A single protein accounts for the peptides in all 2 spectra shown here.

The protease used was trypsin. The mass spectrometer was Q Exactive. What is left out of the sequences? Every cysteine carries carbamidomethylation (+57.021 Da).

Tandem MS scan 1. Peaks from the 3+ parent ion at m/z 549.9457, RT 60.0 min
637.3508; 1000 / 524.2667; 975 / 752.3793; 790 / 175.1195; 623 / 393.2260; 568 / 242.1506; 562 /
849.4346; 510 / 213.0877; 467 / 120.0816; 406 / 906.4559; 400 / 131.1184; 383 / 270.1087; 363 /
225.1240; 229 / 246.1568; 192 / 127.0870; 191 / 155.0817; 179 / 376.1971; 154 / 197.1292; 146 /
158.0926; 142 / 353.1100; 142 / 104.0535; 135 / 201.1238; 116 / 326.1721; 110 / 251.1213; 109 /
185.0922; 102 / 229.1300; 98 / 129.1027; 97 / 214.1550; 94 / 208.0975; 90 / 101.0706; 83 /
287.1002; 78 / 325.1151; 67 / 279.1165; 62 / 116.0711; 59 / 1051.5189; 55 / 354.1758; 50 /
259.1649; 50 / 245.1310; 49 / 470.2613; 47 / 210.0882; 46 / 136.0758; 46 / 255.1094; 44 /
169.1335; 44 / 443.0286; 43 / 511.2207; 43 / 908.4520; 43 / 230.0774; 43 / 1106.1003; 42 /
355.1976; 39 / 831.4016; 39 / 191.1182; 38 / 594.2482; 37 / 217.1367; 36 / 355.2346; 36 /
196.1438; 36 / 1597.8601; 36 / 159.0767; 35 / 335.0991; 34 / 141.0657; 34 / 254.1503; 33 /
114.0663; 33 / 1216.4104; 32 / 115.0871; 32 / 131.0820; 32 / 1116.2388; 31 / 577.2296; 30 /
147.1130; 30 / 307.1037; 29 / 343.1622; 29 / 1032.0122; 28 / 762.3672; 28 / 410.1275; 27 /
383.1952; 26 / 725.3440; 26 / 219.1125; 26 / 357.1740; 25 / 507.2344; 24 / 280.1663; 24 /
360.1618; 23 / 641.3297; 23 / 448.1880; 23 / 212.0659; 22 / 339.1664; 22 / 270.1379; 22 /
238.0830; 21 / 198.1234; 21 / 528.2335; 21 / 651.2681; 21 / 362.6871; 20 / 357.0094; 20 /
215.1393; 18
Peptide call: LQLDNGTGPDLMFAR
Match confidence: 99%
Alternative assignments: -
Interpreted peaks: {"immonium Q": 101.0706, "immonium M": 104.0535, "immonium F": 120.0816, "int(GP-CO)": 127.0870, "int(GT-CO)": 131.0820, "int(GT-H2O)": 141.0657, "int(GP)": 155.0817, "y(1)-NH3": 158.0926, "int(GT)": 159.0767, "y(1)": 175.1195, "int(PD-CO)": 185.0922, "int(FA-CO)": 191.1182, "int(PD)": 213.0877, "a(2)": 214.1550, "int(LM-CO)": 217.1367, "int(FA)": 219.1125, "b(2)-NH3": 225.1240, "y(2)-NH3": 229.1300, "int(DN)": 230.0774, "b(2)": 242.1506, "int(LM)": 245.1310, "y(2)": 246.1568, "int(MF-CO)": 251.1213, "int(GPD)": 270.1087, "int(MF)": 279.1165, "int(DNG)": 287.1002, "int(PDL)": 326.1721, "int(LDN)": 343.1622, "b(3)": 355.2346, "int(DLM)": 360.1618, "y(3)-NH3": 376.1971, "int(GPDL)": 383.1952, "y(3)": 393.2260, "b(4)": 470.2613, "y(4)": 524.2667, "y(5)": 637.3508, "b(6)": 641.3297, "b(7)-NH3": 725.3440, "y(6)": 752.3793, "y(7)": 849.4346, "y(8)": 906.4559}

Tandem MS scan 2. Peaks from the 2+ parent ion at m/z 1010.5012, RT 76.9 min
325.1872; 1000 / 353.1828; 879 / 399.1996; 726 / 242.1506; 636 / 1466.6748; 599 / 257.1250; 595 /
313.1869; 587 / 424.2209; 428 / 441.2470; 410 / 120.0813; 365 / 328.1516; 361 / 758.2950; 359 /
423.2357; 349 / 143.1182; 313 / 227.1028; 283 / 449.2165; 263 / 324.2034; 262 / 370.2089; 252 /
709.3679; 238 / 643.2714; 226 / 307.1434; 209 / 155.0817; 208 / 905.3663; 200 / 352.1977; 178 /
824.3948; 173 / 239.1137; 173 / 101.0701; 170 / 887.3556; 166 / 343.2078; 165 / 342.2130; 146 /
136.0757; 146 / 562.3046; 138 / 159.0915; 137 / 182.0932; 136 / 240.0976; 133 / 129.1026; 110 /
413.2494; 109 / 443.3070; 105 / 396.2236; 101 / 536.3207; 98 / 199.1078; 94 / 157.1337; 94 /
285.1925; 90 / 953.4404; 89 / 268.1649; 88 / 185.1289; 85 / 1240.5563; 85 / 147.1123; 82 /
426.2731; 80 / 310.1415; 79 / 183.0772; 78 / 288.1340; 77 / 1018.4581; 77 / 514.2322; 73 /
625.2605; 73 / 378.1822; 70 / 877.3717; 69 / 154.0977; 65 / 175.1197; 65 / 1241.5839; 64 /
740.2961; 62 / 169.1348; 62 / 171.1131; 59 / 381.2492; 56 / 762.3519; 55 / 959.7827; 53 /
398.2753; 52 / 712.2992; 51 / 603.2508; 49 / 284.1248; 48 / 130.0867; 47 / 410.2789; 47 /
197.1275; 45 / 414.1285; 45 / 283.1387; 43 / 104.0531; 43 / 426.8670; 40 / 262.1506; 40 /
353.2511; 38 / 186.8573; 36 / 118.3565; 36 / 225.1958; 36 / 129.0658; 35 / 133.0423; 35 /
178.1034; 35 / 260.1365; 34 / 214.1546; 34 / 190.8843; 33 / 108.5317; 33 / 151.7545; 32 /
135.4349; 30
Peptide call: QAGIAIPETWEDFLAACK
Match confidence: 99%
Alternative assignments: -
Interpreted peaks: {"a(1)": 101.0701, "immonium F": 120.0813, "int(AG)": 129.0658, "y(1)-H2O": 129.1026, "y(1)-NH3": 130.0867, "immonium C(cam)": 133.0423, "int(GI-CO)": 143.1182, "y(1)": 147.1123, "int(IA-CO)": 157.1337, "immonium W": 159.0915, "int(GI)": 171.1131, "b(2)-H2O": 182.0932, "b(2)-NH3": 183.0772, "int(IA)": 185.1289, "int(PE-CO)": 199.1078, "int(PE)": 227.1028, "b(3)-H2O": 239.1137, "b(3)-NH3": 240.0976, "int(AGI)": 242.1506, "b(3)": 257.1250, "int(TW)": 288.1340, "y(2)": 307.1434, "int(PET-H2O)": 310.1415, "int(AGIA)": 313.1869, "int(PET)": 328.1516, "a(4)": 342.2130, "b(4)-H2O": 352.1977, "b(4)-NH3": 353.1828, "b(4)": 370.2089, "y(3)": 378.1822, "a(5)": 413.2494, "b(5)-H2O": 423.2357, "b(5)-NH3": 424.2209, "b(5)": 441.2470, "y(4)": 449.2165, "int(PETW)": 514.2322, "b(6)-H2O": 536.3207, "y(5)": 562.3046, "int(PETWE)": 643.2714, "y(6)": 709.3679, "int(PETWED)": 758.2950, "y(7)": 824.3948, "y(8)": 953.4404, "y(10)": 1240.5563, "y(12)": 1466.6748}

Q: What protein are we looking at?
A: Probable sugar-binding periplasmic protein (FUT82_15225, A0A0B7GUY2, Treponema phagedenis).

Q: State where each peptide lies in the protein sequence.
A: LQLDNGTGPDLMFAR (78-92), QAGIAIPETWEDFLAACK (155-172).

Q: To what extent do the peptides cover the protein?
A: 33 of 421 residues; coverage 8%.